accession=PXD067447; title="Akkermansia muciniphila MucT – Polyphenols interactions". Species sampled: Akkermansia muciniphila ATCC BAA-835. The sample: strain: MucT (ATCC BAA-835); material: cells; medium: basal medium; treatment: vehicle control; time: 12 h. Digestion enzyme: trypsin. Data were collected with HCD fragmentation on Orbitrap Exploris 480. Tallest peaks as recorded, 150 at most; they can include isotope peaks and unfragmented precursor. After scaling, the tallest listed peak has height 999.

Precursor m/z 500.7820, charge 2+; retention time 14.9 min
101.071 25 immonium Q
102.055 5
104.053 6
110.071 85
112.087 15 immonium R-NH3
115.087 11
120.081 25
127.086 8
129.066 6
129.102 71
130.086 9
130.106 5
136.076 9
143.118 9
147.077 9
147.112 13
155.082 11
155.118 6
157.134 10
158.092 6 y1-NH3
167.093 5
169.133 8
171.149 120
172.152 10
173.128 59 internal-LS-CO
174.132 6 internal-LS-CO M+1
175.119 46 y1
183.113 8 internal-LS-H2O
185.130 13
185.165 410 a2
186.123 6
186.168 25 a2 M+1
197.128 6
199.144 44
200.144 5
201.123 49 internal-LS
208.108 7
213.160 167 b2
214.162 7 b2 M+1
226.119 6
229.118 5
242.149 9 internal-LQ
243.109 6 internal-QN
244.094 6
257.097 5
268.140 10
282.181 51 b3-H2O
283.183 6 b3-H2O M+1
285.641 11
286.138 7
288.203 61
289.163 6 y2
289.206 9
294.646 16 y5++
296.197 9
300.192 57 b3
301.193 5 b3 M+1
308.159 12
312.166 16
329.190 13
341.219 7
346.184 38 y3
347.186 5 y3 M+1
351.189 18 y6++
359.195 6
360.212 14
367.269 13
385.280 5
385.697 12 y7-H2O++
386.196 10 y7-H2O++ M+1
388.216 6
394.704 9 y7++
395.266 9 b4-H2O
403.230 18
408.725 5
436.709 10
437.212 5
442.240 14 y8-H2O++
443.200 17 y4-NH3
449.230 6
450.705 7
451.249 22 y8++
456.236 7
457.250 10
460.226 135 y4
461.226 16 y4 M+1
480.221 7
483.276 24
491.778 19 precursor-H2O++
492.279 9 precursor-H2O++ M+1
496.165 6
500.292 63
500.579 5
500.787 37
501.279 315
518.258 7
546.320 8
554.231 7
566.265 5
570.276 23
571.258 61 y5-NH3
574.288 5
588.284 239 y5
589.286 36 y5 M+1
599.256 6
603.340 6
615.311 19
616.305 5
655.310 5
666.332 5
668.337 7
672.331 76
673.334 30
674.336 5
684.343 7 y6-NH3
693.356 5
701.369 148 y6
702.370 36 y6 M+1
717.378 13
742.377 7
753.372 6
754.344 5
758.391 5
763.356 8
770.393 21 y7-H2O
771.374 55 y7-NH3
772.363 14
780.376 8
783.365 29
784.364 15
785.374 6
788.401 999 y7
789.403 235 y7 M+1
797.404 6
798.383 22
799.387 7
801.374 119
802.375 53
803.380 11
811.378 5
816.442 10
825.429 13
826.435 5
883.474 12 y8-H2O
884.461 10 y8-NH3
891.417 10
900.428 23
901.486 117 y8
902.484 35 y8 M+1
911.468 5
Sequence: VLSLQNGNR
Confidence: 0.99
Formula: C41H73N15O14
Error: +3.3 ppm
Intensity explained: 64%
Backbone bonds with an ion: 8 of 8
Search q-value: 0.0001
Protein match: Nitroreductase (Amuc_2097, B2UPM8)
Protein positions: 218-226
Order not fixed by the main ion series: none
Further peaks fit a co-eluting peptide: VVEGPDDIR, 2+, precursor 500.26. Ions: b2 199.144, y2 288.203, y3 403.230, y4 518.258, y5 615.311, y6 672.331, y7 801.374